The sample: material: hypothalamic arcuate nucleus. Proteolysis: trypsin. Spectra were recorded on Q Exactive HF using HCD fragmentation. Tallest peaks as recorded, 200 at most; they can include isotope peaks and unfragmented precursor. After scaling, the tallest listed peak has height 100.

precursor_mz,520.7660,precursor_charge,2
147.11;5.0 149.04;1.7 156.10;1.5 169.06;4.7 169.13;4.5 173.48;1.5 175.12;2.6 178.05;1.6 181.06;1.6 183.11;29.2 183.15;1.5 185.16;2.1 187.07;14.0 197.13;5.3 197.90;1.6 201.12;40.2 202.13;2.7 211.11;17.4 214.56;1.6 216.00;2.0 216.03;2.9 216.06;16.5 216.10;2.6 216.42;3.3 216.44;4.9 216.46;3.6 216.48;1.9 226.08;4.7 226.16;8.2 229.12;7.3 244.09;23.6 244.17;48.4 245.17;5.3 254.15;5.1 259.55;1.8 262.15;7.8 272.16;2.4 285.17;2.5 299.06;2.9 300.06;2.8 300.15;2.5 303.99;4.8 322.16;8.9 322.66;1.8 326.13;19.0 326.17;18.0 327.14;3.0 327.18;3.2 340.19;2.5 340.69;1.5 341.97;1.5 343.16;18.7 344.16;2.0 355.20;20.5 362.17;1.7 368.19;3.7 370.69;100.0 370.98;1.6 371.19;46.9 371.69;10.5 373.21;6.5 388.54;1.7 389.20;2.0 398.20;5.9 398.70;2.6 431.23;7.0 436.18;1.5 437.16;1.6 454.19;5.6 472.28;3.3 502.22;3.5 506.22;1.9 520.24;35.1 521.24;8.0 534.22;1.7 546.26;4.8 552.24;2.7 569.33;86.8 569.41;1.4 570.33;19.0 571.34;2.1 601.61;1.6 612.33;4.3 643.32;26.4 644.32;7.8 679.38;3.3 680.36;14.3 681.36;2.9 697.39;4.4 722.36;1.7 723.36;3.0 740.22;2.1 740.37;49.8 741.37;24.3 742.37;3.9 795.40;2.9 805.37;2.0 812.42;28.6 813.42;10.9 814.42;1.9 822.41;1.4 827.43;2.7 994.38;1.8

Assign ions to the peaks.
[(147.11, "y1 +K"), (244.17, "y2 +P"), (373.21, "y3 +E"), (472.28, "y4 +V"), (569.33, "y5 +P"), (285.17, "y5++"), (697.39, "y6 +Q"), (812.42, "y7 +D"), (229.12, "b2 +EV"), (226.16, "y2-H2O"), (355.20, "y3-H2O"), (679.38, "y6-H2O"), (680.36, "y6-NH3"), (340.19, "y6-H2O++"), (795.40, "y7-NH3"), (398.20, "y7-NH3++"), (211.11, "b2-H2O"), (326.13, "b3-H2O"), (454.19, "b4-H2O"), (552.24, "b5-NH3"), (201.12, "a2"), (169.13, "int(PV-CO)"), (197.13, "int(PV)"), (244.09, "int(DQ)"), (326.17, "int(PVE)"), (343.16, "int(VDQ)"), (202.13, "a2 iso1"), (245.17, "y2 iso1"), (327.14, "b3-H2O iso1"), (327.18, "int(PVE) iso1"), (340.69, "y6-H2O++ iso1"), (398.70, "y7-NH3++ iso1"), (570.33, "y5 iso1"), (571.34, "y5 iso2"), (813.42, "y7 iso1"), (814.42, "y7 iso2")]

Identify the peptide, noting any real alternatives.
EVDQPVEPK
Est. probability: 99%
Probable co-eluting peptide: EGIPPDQQR (2+, m/z 520.26): y1 175.12, b2 187.07, b3 300.15, y3 431.23, y4 546.26, y5 643.32, y6 740.37